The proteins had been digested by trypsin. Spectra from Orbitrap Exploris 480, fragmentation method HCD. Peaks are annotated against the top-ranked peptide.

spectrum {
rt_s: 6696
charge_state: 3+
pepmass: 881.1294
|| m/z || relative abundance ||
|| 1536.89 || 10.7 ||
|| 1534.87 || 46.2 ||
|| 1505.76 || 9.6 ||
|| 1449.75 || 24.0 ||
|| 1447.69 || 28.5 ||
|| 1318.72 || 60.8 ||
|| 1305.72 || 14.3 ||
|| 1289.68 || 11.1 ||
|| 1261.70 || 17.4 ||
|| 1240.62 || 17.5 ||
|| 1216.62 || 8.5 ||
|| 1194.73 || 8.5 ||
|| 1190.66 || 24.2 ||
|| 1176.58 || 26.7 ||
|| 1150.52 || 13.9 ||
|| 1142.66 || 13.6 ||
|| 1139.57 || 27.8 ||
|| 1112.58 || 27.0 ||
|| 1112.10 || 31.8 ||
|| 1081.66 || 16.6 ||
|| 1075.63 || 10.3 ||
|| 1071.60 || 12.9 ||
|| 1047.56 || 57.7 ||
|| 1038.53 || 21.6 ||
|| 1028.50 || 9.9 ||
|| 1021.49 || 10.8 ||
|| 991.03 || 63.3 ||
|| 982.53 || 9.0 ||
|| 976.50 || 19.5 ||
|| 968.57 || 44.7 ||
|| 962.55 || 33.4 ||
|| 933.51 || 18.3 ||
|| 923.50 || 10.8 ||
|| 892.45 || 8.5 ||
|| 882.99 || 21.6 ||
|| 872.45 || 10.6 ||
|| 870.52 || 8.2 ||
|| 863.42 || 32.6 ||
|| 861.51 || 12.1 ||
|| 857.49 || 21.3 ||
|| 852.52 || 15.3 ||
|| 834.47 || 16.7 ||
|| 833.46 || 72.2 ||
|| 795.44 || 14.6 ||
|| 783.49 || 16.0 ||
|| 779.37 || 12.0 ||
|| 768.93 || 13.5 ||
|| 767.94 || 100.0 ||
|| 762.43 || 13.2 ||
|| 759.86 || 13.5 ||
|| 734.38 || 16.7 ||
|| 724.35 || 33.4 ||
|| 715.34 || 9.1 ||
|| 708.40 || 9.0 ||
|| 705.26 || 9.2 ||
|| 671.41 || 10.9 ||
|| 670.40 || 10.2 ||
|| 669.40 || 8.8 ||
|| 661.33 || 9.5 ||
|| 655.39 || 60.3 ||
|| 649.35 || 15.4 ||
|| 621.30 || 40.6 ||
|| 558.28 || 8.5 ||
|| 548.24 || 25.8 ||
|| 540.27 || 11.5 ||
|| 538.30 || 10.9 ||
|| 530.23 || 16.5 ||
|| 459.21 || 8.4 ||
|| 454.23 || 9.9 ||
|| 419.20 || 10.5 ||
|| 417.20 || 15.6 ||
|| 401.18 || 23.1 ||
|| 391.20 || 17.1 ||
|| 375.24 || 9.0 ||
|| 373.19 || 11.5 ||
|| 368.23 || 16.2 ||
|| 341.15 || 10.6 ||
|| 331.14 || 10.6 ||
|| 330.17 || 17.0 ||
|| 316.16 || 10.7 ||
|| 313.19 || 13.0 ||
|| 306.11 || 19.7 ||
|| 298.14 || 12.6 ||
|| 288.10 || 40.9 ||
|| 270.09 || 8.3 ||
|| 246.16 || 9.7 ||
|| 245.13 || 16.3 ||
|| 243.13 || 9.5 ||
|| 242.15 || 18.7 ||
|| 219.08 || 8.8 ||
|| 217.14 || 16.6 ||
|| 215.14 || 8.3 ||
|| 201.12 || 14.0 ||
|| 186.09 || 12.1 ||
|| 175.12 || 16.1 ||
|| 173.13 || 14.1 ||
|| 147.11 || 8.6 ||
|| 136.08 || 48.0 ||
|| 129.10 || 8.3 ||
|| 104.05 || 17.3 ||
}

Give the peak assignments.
{"y15 2+": 767.94, "y16 2+": 833.46, "y19 2+": 991.03, "y7": 655.39, "y20 2+": 1047.56, "y15": 1534.87, "y10": 968.57, "b3-H2O": 288.10, "y21 2+": 1112.10, "b5": 548.24, "b4-H2O": 401.18, "y17 2+": 882.99, "b3": 306.11, "int(AAV)": 242.15, "y18 2+": 933.51, "M immonium": 104.05, "a4": 391.20, "int(SIE)": 330.17, "y11": 1081.66, "b5-H2O": 530.23, "int(AKPA)": 368.23, "y1": 175.12, "y8": 783.49, "int(SSIE)": 417.20, "int(AAAV)": 313.19, "int(PQD)": 341.15, "b4": 419.20, "int(PQDL)": 454.23, "b6": 661.33, "y19-NH3 2+": 982.53, "b2": 219.08, "y12": 1194.73}

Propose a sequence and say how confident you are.
MSSIEIDTVMPQDLINAKPAAAAVR
Certainty: 99%
Other possibilities: n/a
Probably co-isolated: NAADTLEALEIPYDAR/2 at m/z 881.43, with b2 186.09, y2 246.16, y5 621.30, y6 734.38, y7 863.42, y11 1289.68